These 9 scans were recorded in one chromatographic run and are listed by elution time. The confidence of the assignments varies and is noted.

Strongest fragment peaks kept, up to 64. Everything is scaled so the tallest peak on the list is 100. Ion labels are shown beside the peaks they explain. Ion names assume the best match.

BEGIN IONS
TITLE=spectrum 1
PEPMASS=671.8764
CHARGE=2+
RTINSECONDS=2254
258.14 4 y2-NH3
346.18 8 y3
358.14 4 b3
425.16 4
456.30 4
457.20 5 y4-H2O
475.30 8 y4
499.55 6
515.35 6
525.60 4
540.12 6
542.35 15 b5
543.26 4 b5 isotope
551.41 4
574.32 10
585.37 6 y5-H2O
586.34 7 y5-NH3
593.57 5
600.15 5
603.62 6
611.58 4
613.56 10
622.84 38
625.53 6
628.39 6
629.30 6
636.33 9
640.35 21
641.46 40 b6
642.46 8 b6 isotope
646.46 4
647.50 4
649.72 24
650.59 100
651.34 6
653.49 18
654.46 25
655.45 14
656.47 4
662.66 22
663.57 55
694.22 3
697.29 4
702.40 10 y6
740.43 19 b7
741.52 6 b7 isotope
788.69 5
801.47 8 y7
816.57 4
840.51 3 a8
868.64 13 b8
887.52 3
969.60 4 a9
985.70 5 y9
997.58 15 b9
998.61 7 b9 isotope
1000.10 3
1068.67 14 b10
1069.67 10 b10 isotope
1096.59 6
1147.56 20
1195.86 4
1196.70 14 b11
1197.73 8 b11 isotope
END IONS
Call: [+43.0058]-TGRAIVVQEAQK
ID confidence: 80%

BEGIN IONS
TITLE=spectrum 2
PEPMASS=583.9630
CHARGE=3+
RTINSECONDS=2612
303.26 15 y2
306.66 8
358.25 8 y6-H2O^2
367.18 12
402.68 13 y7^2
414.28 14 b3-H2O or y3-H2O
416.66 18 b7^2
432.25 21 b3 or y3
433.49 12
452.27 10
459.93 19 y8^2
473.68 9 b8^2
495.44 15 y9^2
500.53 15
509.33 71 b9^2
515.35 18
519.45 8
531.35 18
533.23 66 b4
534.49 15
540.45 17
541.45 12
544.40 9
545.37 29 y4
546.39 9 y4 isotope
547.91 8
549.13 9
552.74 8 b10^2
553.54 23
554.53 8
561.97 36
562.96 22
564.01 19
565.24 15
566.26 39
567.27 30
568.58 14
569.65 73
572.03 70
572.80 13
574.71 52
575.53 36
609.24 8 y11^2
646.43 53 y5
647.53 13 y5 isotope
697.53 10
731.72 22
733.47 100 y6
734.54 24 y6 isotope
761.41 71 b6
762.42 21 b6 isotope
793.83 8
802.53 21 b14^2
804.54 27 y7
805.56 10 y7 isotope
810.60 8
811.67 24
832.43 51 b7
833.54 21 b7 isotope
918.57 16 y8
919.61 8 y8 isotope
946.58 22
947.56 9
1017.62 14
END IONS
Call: [+43.0058]-MRTTPMANASTIERK
ID confidence: 80%

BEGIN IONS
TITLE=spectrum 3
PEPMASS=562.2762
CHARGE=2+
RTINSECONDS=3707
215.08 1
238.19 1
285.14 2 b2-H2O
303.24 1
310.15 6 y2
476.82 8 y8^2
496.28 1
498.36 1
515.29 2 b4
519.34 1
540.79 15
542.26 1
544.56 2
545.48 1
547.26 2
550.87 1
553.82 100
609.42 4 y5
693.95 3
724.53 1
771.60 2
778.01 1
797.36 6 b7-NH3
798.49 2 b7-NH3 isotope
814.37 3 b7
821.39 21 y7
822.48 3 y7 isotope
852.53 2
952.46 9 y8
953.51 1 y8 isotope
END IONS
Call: [+43.0058]-KMPDIGEYK
ID confidence: 85%

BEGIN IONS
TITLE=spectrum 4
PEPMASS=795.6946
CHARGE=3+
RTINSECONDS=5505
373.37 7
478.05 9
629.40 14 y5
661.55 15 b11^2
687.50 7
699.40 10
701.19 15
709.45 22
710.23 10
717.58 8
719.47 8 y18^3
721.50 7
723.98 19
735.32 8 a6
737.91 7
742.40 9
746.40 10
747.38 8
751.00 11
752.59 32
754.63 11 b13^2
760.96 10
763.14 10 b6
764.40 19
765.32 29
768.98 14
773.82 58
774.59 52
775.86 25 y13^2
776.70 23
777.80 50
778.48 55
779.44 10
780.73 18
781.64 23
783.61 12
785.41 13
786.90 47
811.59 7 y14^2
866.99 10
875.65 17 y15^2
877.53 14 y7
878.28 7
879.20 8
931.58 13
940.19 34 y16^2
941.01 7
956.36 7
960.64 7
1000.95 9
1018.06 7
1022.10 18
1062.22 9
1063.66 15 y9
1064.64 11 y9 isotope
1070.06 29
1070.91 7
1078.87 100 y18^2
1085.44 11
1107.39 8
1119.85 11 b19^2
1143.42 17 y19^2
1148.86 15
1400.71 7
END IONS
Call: VENYEQAERSDGETFSTFFK with an M+1 precursor
ID confidence: 70%
Close rivals: VENYEQ[+0.9840]AERSDGETFSTFFK (15%); VEN[+0.9840]YEQAERSDGETFSTFFK (10%)
The extra dalton could be deamidation or an isotope peak.

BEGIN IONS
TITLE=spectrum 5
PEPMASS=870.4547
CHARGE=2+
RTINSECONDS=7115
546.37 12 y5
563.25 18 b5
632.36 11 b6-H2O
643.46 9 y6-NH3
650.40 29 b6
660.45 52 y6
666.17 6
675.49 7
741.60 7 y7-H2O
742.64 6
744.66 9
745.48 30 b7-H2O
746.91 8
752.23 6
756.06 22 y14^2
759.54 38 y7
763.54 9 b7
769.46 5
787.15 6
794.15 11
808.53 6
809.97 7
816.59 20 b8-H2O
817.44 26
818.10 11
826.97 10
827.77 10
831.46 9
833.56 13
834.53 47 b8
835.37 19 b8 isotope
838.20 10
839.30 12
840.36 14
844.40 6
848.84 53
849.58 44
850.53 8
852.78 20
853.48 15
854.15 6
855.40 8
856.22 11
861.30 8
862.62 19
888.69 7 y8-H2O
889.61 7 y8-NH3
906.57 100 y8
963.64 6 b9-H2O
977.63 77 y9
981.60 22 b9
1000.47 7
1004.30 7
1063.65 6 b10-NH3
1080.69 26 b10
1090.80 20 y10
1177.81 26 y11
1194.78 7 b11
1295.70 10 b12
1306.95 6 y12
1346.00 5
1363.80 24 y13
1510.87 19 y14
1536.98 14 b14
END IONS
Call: [+57.0215]-TAFGESLAFVNTQLGK
ID confidence: 70%

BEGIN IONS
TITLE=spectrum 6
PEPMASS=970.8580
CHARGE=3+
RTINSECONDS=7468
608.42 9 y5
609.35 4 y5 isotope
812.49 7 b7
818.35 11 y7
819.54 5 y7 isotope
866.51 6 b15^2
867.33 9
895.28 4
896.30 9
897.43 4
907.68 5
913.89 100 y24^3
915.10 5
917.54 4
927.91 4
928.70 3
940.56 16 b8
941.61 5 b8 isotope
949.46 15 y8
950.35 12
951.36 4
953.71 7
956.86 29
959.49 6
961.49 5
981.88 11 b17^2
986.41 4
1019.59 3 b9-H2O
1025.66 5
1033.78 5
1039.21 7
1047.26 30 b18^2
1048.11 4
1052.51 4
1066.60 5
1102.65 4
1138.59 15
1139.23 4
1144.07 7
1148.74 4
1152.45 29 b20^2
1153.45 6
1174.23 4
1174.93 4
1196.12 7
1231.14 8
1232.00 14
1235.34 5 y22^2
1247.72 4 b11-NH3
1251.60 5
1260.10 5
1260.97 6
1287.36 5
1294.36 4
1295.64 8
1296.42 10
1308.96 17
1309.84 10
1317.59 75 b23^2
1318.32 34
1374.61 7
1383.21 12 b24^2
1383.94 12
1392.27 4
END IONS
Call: [+43.0058]-ELRSLGIQPNIIVVRTEMPISQDMK
ID confidence: 75%

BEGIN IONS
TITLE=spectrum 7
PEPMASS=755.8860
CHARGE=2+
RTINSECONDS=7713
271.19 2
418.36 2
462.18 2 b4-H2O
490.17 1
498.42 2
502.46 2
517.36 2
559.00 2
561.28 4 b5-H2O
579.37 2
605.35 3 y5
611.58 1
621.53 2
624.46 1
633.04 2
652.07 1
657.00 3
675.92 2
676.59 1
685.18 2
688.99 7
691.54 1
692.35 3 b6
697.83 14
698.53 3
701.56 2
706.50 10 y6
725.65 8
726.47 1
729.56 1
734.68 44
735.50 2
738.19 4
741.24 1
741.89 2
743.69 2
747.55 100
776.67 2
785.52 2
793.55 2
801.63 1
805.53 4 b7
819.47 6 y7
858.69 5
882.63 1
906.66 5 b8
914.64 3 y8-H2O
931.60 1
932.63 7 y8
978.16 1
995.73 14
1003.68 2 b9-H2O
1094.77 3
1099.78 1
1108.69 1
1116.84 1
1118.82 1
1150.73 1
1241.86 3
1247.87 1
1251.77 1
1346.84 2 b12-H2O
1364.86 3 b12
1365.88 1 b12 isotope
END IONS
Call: [+43.0058]-FSDSVLLTDETIK
ID confidence: 90%

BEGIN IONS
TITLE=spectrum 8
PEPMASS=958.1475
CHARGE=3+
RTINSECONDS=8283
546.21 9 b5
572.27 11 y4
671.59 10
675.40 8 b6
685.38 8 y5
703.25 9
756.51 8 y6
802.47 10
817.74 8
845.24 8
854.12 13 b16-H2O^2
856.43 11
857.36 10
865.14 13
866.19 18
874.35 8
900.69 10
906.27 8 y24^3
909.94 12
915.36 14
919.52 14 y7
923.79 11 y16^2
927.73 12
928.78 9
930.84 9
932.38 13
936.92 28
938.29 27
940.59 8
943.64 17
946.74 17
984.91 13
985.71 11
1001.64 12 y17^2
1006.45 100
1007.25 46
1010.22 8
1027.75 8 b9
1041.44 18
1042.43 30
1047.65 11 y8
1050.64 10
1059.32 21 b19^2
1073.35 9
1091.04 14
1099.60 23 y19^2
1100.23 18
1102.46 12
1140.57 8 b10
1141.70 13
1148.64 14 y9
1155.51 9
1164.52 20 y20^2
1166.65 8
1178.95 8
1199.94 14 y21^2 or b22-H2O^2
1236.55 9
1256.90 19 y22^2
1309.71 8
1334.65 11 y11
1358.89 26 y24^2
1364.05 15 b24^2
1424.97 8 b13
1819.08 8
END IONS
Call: [+43.0058]-LGFNAEPVRLGQVNGETQYALDYFK
ID confidence: 85%

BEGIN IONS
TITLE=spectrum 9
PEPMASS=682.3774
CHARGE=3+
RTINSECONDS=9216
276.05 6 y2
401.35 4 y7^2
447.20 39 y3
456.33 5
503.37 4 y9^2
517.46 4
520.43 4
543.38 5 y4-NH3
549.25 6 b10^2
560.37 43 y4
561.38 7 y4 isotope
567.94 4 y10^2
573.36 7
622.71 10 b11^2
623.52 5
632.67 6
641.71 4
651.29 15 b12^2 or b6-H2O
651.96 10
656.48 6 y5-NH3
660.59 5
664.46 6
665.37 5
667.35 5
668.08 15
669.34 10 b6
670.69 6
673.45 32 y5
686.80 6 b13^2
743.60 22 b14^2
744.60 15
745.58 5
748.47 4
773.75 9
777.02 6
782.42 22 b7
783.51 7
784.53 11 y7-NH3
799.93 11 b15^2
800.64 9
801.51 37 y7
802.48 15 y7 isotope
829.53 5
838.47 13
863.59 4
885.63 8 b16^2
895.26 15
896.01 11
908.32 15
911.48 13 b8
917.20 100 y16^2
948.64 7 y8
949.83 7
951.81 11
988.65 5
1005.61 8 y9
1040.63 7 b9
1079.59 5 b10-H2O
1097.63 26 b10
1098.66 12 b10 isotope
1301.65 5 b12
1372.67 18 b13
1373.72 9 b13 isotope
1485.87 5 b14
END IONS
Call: IVLDDLIEEGFGALIK[+43.0058]EK
ID confidence: 90%

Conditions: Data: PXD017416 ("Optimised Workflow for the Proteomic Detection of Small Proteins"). In terms of species, the sample is from Bacillus subtilis subsp. subtilis str. 168. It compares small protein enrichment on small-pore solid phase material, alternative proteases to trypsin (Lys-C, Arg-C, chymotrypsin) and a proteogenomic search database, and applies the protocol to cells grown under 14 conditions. Recorded for this sample: strain: 168 trp+; material: cells; extract: Lys-C digest; method: LTQ Orbitrap Elite, CID. Digestion enzyme: trypsin. Fragmentation = CID. The fragment scans are low resolution (about ±0.5 m/z).